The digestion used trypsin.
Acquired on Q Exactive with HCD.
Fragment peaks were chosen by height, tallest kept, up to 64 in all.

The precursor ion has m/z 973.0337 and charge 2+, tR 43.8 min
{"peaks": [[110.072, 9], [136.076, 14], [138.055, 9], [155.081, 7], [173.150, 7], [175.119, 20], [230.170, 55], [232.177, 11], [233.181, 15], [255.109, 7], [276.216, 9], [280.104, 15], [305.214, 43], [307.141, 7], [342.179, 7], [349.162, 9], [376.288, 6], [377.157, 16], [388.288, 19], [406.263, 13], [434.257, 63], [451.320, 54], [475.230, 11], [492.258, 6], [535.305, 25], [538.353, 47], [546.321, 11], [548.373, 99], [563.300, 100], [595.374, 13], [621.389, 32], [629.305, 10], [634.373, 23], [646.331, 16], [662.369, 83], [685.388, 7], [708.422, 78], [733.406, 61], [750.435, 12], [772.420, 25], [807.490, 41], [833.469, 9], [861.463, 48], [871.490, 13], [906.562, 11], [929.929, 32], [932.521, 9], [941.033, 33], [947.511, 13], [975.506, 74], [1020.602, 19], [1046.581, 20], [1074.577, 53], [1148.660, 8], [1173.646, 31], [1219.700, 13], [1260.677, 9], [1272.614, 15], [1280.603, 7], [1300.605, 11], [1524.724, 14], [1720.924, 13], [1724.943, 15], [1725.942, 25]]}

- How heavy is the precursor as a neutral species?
  1944.053 Da; that is (m/z − 1.00728) times 2.

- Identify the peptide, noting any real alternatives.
  [TMTpro]-EEVAQNVVSM[Oxidation]SK[TMTpro]
Confidence in the match: confident
Alternative assignments: none in contention

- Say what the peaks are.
  451.32,y1
538.35,y2
685.39,y3
772.42,y4
871.49,y5
434.26,b1
563.30,b2
662.37,b3
733.41,b4
861.46,b5
975.51,b6
1074.58,b7
1173.65,b8
1260.68,b9
621.39,y3-64
708.42,y4-64
807.49,y5-64
906.56,y6-64
1020.60,y7-64
1148.66,y8-64
1219.70,y9-64
406.26,a1
535.31,a2
634.37,a3
833.47,a5
947.51,a6
1046.58,a7
941.03,parent-64^2
342.18,internal QNV
305.21,whole tag

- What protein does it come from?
  N-myc-interactor (NMI, Q13287), residues 112 to 123.

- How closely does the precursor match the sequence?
  The calculated m/z is 973.0314, so the error is +2.3 ppm.

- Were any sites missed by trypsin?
  Zero missed sites.